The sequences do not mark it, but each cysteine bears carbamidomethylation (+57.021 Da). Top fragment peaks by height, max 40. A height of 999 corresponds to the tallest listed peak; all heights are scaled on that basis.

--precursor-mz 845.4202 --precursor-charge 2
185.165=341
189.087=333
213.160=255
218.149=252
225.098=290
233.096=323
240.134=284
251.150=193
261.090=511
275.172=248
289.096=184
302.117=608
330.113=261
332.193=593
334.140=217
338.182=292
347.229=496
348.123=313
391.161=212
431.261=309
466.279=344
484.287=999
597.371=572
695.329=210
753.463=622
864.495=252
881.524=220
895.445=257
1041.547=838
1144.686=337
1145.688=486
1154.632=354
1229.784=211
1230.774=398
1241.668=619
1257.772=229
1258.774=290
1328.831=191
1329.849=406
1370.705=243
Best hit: STMESLCQGVLHSIK (almost certain, 99%)
Formula: C70H120N20O24S2 | Theoretical neutral mass: 1688.8226 Da | Error: +1.9 ppm | Matched intensity: 61% | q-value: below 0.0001 | Source protein: Heat shock protein (LMXM_18_1370, E9ARS1) | Neutral mass: 1688.826 Da
Labelled peaks: {"189.087": "b2", "225.098": "internal-HS", "233.096": "internal-TM", "251.150": "internal-LH", "261.090": "internal-ME", "289.096": "internal-CQ", "302.117": "b3-H2O", "330.113": "internal-MES-H2O", "338.182": "internal-LHS", "347.229": "y3", "348.123": "internal-MES", "466.279": "y4-H2O", "484.287": "y4", "597.371": "y5", "753.463": "y7", "864.495": "y8-NH3", "881.524": "y8", "1041.547": "y9", "1154.632": "y10", "1241.668": "y11", "1370.705": "y12"}
Likely co-fragmented peptide: VLNSPPRPLVAIVGGAK [z=2] - b2 213.160, y2 218.149, y3 275.172, y4 332.193, y5 431.261, b11 1144.686, b12 1257.772

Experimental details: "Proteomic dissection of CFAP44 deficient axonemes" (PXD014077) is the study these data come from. The specimen is from Leishmania mexicana MHOM/GT/2001/U1103. Sample details: strain: MHOM/GT/2001/U1103 Cas9 T7; material: flagellar skeletons (axonemes) of promastigotes; genotype: parental (Cas9 T7); extract: detergent- and salt-insoluble flagellar skeleton fraction. Proteolysis: trypsin. The instrument was Q Exactive, and the fragmentation method was HCD.